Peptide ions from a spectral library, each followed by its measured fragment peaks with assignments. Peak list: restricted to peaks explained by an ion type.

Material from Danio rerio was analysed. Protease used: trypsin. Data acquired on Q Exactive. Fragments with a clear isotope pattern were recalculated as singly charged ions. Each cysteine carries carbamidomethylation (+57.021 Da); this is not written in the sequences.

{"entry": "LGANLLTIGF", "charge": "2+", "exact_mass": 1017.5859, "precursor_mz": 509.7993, "productMz": [166.086, 120.081, 223.107, 187.144, 215.139, 356.192, 469.276, 171.113, 452.249, 243.110, 441.279, 336.192, 197.128, 451.265, 143.118, 228.134, 582.358, 328.198, 272.160], "abundance": [100, 82, 73, 38, 21, 20, 18, 16, 12, 10, 9, 8, 8, 6, 6, 5, 5, 5, 5], "label": ["y1", "F immonium", "y2", "int. LT-CO", "int. LT", "b4", "b5", "b2", "b5-NH3", "int. GAN", "a5", "y3", "int. LT-H2O", "b5-H2O", "a2", "int. NL", "b6", "a4", "int. TIG"]}
Certainty: very strong, 99%

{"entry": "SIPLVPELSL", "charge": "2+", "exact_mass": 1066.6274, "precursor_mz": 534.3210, "productMz": [173.128, 219.134, 132.102, 340.186, 558.311, 310.212, 201.123, 536.307, 427.217, 649.390, 736.420, 298.175, 540.302, 718.410, 849.500, 411.258], "abundance": [100, 60, 45, 40, 38, 37, 31, 18, 16, 14, 13, 9, 8, 7, 6, 5], "label": ["a2", "y2", "y1", "int. PEL", "y5", "int. PLV", "b2", "int. PLVPE", "int. PELS", "int. PLVPEL", "b7", "b3", "y5-H2O", "b7-H2O", "b8", "b4"]}
Certainty: very strong, 99%

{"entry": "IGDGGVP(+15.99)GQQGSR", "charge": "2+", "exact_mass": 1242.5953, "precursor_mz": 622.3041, "productMz": [745.357, 471.256, 1130.518, 958.465, 214.119, 287.100, 175.119, 230.077, 844.428, 1073.494, 901.445, 171.113, 728.331, 286.139, 632.310, 372.187, 499.249, 319.173, 400.183, 481.239, 143.118, 299.135, 329.146], "abundance": [100, 10, 9, 6, 5, 4, 4, 4, 4, 4, 4, 4, 3, 3, 3, 2, 2, 2, 2, 1, 1, 1, 1], "label": ["y7", "a6", "y12", "y10", "int. GGV", "int. GDGG", "y1", "int. GDG", "y8", "y11", "y9", "b2", "y7-NH3", "b3", "y6", "a5", "b6", "y3", "b5", "b6-H2O", "a2", "int. P(+15.99)GQ", "int. DGGV"]}
Certainty: strong, 90%

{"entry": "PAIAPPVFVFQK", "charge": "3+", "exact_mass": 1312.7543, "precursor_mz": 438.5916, "productMz": [120.081, 353.218, 450.271, 668.375, 147.113, 129.102, 422.235, 219.149, 247.144, 130.086, 258.144, 282.181, 521.309, 276.134, 275.170, 646.390, 169.097, 257.160, 547.321, 294.180, 325.223], "abundance": [100, 69, 52, 30, 29, 23, 20, 17, 14, 13, 12, 12, 11, 10, 9, 9, 8, 8, 7, 7, 6], "label": ["F immonium", "b4", "b5", "y5", "y1", "y1-H2O", "y3", "int. VF-CO", "int. VF", "y1-NH3", "y2-NH3", "b3", "y4", "int. FQ", "y2", "b7", "b2", "y2-H2O", "b6", "int. PPV", "a4"]}
Certainty: very strong, 99%